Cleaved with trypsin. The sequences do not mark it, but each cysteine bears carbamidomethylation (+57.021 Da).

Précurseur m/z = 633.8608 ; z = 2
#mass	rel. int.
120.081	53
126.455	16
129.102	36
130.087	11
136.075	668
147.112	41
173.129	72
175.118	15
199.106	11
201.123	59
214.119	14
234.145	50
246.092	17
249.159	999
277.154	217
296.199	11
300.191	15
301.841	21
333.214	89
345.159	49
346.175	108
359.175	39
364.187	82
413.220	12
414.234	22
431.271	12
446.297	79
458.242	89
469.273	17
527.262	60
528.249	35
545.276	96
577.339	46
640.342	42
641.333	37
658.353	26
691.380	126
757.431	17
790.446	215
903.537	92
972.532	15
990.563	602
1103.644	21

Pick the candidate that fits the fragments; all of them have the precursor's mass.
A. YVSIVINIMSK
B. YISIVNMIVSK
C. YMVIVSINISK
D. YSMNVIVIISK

Answer: B
How many b and y ions match? 3 for A, 12 for B, 3 for C and 3 for D.

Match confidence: 0.99
Fragment matches: 249.159 a2 | 136.075 Imm-Y | 990.563 y9 | 277.154 b2 | 790.446 y7 | 691.380 y6 | 346.175 b3-H2O | 903.537 y8 | 458.242 internal IVNM | 333.214 y3 | 364.187 b3 | 446.297 y4 | 173.129 internal IS-CO | 201.123 internal IS | 234.145 y2 | 345.159 internal VNM | 577.339 y5 | 147.112 y1 | 359.175 internal NMI | 129.102 y1-H2O | 414.234 internal SIVN | 1103.644 y10 | 246.092 internal NM | 300.191 internal SIV | 214.119 internal VN | 130.087 y1-NH3